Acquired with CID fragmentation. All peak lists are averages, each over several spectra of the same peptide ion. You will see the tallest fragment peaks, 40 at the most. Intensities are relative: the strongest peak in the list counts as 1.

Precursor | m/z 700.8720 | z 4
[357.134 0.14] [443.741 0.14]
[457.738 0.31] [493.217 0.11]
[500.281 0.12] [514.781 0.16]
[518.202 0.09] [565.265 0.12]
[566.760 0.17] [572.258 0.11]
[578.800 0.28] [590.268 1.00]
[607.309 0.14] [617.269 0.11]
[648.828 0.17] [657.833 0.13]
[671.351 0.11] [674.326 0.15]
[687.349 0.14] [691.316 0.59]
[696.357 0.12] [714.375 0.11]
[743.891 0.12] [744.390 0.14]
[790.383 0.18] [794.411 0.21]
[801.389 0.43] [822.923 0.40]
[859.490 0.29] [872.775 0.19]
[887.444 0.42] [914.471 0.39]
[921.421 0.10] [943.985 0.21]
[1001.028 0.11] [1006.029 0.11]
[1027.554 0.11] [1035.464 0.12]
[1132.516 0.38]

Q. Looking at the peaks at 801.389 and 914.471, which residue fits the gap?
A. A difference of 113.082 is observed; it matches leucine or isoleucine (L/I), residue mass 113.084.

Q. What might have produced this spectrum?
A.
- ALNEHHVLLEGTLLKPNMVTPGSDSK, probability 99%

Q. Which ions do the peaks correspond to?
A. internal PGSD at 357.134; b8²⁺ at 457.738; y5 at 493.217; internal NEHH at 518.202; b5 at 565.265; y11²⁺ at 566.760; y6-H2O at 572.258; b10²⁺ at 578.800; y6 at 590.268; b11²⁺ at 607.309; b12-H2O²⁺ at 648.828; b12²⁺ at 657.833; y13²⁺ at 687.349; y7 at 691.316; p-H2O⁴⁺ at 696.357; b13²⁺ at 714.375; y14²⁺ at 743.891; y14²⁺ isotope at 744.390; y8 at 790.383; y15²⁺ at 794.411; b7 at 801.389; y16²⁺ at 822.923; y24³⁺ at 872.775; y17²⁺ at 887.444; b8 at 914.471; y9 at 921.421; y18²⁺ at 943.985; b18²⁺ at 1006.029; b9 at 1027.554; y10 at 1035.464; y11 at 1132.516

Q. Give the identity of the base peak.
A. At m/z 590.268 the ion is y6, which denotes the last 6 residues (PGSDSK), charge 1+.

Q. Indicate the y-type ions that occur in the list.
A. y5, y6, y7, y8, y9, y10, y11, y13, y14, y15, y16, y17, y18 and y24.

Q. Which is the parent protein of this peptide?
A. Fructose-bisphosphate aldolase, cytoplasmic isozyme (P08440), residues 211 to 236.

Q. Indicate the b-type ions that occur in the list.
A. b5, b7, b8, b9, b10, b11, b12, b13 and b18.